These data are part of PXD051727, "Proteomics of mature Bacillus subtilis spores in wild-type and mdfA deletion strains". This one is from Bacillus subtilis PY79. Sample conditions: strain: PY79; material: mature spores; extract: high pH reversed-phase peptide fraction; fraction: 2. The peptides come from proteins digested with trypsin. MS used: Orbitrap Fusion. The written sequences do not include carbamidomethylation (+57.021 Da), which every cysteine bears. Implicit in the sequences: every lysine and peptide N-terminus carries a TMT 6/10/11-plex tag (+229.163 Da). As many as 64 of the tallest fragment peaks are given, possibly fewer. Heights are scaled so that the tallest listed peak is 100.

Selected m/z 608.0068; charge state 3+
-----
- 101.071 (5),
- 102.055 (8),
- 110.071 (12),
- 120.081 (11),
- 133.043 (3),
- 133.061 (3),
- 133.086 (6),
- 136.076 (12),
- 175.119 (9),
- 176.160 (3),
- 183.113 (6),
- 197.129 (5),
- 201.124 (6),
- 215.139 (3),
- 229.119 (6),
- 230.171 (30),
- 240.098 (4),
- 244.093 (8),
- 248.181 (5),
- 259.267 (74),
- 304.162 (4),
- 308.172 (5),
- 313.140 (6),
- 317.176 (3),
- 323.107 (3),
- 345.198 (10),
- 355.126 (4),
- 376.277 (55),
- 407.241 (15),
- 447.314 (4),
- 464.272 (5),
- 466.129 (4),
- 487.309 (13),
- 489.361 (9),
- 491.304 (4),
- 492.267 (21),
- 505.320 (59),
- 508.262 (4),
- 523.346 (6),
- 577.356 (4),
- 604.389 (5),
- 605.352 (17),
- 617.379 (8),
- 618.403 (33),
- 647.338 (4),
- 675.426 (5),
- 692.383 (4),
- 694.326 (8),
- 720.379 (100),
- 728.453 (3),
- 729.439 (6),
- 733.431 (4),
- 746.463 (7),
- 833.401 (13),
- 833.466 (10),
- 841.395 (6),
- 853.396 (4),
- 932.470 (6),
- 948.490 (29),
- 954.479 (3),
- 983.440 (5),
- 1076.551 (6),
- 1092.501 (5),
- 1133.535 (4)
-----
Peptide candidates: {"DFIDIDQQIEK": "confident, 99%"}
Molecular formula: C76[13C]8H134N16[15N]2O26
Calculated monoisotopic mass: 1820.9926 Da
Explained intensity: 61%
Bonds covered: 10 of 10
From protein: Shikimate kinase (aroK, P37944)
Location: 38-48
Taxon: Bacillus subtilis
Precursor neutral mass: 1820.999 Da
Order not fixed by the main ion series: none
Peaks accounted for:
376.277,y1+ +K
505.320,y2+ +E
618.403,y3+ +I
746.463,y4+ +Q
345.198,b1+ +D
492.267,b2+ +F
605.352,b3+ +I
720.379,b4+ +D
833.466,b5+ +I
948.490,b6+ +D
1076.551,b7+ +Q
487.309,y2-H2O+
728.453,y4-H2O+
729.439,y4-NH3+
464.272,a2+
577.356,a3+
692.383,a4+
201.124,internal ID-CO
229.119,internal ID
244.093,internal DQ
101.071,Q immonium
102.055,E immonium
120.081,F immonium
230.171,whole tag